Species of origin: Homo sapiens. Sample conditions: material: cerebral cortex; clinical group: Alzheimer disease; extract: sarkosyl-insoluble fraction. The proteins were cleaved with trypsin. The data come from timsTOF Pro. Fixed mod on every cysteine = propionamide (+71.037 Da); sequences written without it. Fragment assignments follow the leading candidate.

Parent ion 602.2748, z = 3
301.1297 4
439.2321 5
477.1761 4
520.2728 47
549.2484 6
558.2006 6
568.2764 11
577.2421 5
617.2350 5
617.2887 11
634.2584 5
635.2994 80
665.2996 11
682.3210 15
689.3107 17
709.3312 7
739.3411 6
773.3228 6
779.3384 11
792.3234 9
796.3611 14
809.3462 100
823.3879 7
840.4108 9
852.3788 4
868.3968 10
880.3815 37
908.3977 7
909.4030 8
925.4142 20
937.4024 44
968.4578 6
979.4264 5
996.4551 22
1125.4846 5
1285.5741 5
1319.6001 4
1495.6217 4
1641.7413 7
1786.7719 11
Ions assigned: y6 520.2728, y7 635.2994, y8 809.3462, y9 880.3815, y10 937.4024, y15 1641.7413, b3 439.2321, b4 568.2764, b5 682.3210, b6 868.3968, b7 925.4142, b8 996.4551, y7-18 617.2887, y8-17 792.3234, y14-18 1495.6217, b5-17 665.2996, b7-17 908.3977, b8-17 979.4264, b9-17^2+ 577.2421, b10-18^2+ 634.2584, a8 968.4578, int. NW 301.1297
Possible sequences: {"YKFENWGACDGGTGTK": "99%"}
Chemical formula: C79H113N21O26S; Theoretical neutral mass: 1803.7886 Da; Backbone bonds with an ion: 9 of 15; Protein: Midkine (MDK, P21741); Location: 86-101; Organism: Homo sapiens; Neutral mass: 1803.803 Da